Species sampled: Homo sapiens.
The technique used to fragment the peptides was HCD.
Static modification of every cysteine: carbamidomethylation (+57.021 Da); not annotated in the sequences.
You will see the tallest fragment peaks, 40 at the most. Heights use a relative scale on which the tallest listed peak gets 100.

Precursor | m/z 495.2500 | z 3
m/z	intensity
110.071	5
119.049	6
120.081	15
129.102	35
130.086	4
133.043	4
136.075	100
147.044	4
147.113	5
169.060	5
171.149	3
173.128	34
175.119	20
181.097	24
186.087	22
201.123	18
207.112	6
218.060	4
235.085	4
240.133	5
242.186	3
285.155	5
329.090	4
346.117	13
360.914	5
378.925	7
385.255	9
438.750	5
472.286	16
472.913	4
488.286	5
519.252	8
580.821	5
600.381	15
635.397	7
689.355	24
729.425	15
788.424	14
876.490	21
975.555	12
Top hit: YCGQVFEKSPLR
Assignment confidence: 0.99
PTMs: only the fixed ones; Precursor error: -0.5 ppm; Share of listed intensity explained: 55%; Backbone bonds with an ion: 8 of 11; Observed mass: 1482.728 Da; Stretches of unproven order: Y1-C2, G3-Q4, P10-L11
Fragment annotation:
immonium Y 136.075
GQ internal 186.087
y7 876.490
y1 175.119
y4 472.286
immonium F 120.081
y6 729.425
y5 600.381
CGQ internal 346.117
y8 975.555
y3 385.255
y10²⁺ 580.821
y7²⁺ 438.750
GQV internal 285.155
y8²⁺ 488.286
CG internal 218.060
immonium C(cam) 133.043